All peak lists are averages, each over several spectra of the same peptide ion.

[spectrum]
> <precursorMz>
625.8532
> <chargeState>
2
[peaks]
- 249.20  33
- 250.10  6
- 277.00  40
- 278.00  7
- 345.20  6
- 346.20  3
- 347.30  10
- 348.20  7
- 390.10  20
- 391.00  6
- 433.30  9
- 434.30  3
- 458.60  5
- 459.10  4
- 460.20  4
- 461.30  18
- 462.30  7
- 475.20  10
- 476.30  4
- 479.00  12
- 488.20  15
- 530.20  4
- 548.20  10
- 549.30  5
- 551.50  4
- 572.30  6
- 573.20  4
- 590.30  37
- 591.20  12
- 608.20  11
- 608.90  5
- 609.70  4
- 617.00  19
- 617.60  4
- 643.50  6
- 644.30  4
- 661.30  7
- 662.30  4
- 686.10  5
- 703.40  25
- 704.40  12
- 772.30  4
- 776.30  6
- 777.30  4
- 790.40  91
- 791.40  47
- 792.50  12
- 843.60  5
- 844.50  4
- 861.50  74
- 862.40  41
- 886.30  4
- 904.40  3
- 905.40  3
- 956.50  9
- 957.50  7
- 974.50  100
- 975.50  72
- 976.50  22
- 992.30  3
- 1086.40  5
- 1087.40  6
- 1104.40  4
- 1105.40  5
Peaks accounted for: y3 347.30; y4 475.20; y5 590.30; y6 703.40; y7 790.40; y8 861.50; y9 974.50; y9^2 488.20; b2 277.00; b3 390.10; b4 461.30; b5 548.20; b6 661.30; b7 776.30; b8 904.40; y5-18 572.30; y7-18 772.30; y9-18 956.50; y9-18^2 479.00; b5-18 530.20; b6-18 643.50; b8-18 886.30; a2 249.20; a4 433.30; precursor-18^2 617.00; b3+i 391.00; b4+i 462.30; y4+i 476.30; y5+i 591.20; b6+i 662.30; y6+i 704.40; y7+i 791.40; y8+i 862.40; y9+i 975.50
Likeliest peptide: YLLASLDQSLK (confident)
PTMs: none | Elemental formula: C57H95N13O18 | Monoisotopic mass: 1249.6918 Da | Share of listed intensity explained: 82% | Protein match: L-glyceraldehyde 3-phosphate reductase (gpr, Q46851) | Residues: 115-125 | Taxon: Escherichia coli

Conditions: The specimen is from Escherichia coli. MS2 fragmentation method: CID. The fragment scans are low resolution (about ±0.5 m/z).